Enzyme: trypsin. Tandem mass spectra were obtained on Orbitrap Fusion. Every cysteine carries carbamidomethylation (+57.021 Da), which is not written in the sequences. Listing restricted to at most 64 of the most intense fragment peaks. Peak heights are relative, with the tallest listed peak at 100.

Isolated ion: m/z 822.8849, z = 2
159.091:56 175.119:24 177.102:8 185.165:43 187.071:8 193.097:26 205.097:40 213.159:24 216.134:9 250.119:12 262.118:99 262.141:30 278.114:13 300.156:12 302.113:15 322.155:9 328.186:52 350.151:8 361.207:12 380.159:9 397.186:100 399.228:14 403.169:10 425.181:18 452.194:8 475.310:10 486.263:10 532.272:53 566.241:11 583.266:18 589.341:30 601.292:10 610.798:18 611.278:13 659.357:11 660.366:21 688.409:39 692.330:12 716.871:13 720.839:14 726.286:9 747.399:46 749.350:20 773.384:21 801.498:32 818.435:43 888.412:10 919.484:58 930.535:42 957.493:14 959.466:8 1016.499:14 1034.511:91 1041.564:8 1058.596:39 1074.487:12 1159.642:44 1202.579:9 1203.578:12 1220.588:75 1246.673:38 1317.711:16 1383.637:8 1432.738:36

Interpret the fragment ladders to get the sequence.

In neutral form, the 2+ precursor at m/z 822.8849 has a mass of 1643.755 Da.

The y ladder begins at 19.018 (water plus a proton) and is read from the C-terminus:
y2 262.141: +243.123 = a gap that could be D + K, or R + S
y3 361.207: +99.066 = V
y5 532.272: +171.065 = a gap that could be G + N
y6 660.366: +128.094 = K
y7 747.399: +87.033 = S
y8 818.435: +71.036 = A
y9 919.484: +101.049 = T
y10 1034.511: +115.027 = D
y11 1220.588: +186.077 = W
Gap from the last y ion to MH+: 424.17 = an unread stretch

Reading from the N-terminal end, the b series starts at a proton (1.007):
b2 205.097: +204.090 = a gap that could be F + G
b3 262.118: +57.021 = G
b4 425.181: +163.063 = Y
b6 726.286: +301.105 = a gap that could be D + W
b? 1383.637: +657.351 = an unread stretch
End of the b ladder to MH+ - H2O: 243.11 = a gap that could be D + K, or G + W, or R + S

These steps get as far as <204.090>GYWDTASK<171.065>V<243.123>, leaving the gaps open.

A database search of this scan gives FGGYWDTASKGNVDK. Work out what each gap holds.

- FG: calculated 204.090, observed 204.090
- GN: calculated 171.064, observed 171.065
- DK: calculated 243.122, observed 243.123
The whole peptide comes to 1643.758 Da, against 1643.755 measured.

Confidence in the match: 99%
Ions assigned:
262.141 → y2
361.207 → y3
532.272 → y5
660.366 → y6
747.399 → y7
818.435 → y8
919.484 → y9
1034.511 → y10
1220.588 → y11
610.798 → y11²⁺
720.839 → y13²⁺
749.350 → y14²⁺
205.097 → b2
262.118 → b3
425.181 → b4
726.286 → b6
1383.637 → b13
1016.499 → y10-H2O
1202.579 → y11-H2O
177.102 → a2
397.186 → a4
216.134 → internal SK
278.114 → internal GGY
302.113 → internal WD
322.155 → internal YW-CO
350.151 → internal YW
159.091 → immonium W
1203.578 → y11-H2O 13C
Further peaks fit a co-eluting peptide: VLDASTQEIVNTAKR [z=2] - y1 175.119, b2 213.159, b3 328.186, y5 589.341, y6 688.409, y7 801.498, y8 930.535, b9 957.493, y9 1058.596, y10 1159.642, y11 1246.673, y12 1317.711, y13 1432.738